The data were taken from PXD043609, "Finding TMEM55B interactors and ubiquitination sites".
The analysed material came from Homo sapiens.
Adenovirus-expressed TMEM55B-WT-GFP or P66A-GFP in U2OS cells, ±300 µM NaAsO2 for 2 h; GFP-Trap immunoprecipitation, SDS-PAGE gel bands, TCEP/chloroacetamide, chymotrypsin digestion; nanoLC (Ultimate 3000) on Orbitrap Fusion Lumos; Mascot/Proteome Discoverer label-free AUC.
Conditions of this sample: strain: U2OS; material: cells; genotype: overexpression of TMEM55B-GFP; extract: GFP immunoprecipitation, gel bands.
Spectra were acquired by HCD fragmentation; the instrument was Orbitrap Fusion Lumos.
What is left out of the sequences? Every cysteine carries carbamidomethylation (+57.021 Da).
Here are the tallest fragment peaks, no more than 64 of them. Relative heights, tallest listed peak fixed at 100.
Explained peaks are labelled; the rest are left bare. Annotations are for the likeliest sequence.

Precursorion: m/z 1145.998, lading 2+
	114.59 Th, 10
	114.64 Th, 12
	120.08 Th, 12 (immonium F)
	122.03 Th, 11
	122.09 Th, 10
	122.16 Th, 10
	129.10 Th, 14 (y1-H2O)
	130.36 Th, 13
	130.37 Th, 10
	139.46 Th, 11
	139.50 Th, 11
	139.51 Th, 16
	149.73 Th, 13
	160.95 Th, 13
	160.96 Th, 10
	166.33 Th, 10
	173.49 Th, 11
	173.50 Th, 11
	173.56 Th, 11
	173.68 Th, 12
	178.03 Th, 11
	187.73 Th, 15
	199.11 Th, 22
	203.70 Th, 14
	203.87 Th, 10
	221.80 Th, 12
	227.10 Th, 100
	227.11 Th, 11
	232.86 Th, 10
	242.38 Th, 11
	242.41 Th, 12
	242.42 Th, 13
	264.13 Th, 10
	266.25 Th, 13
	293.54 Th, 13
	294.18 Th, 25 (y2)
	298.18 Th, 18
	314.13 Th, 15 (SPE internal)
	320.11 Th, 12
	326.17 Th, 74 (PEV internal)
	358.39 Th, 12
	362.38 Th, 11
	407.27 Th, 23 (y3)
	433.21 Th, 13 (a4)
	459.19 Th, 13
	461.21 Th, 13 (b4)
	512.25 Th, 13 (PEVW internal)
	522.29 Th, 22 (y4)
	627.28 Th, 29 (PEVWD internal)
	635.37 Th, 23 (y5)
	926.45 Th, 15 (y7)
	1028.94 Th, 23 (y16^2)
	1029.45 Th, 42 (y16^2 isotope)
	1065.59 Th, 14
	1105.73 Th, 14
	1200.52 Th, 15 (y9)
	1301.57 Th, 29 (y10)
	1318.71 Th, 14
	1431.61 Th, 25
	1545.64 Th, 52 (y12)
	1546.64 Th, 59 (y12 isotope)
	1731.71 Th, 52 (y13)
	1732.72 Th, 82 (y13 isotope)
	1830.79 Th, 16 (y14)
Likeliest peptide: FSPEVWDETCNCMLDIFK
Match confidence: 99%
Chemical formula: C101H147N23O32S3
Matched intensity: 52%
Bond coverage: 11 of 17
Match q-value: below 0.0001
Residues the ladder does not order: F1-S2, P3-E4, D7-E8, C10-N11, C12-M13, F17-K18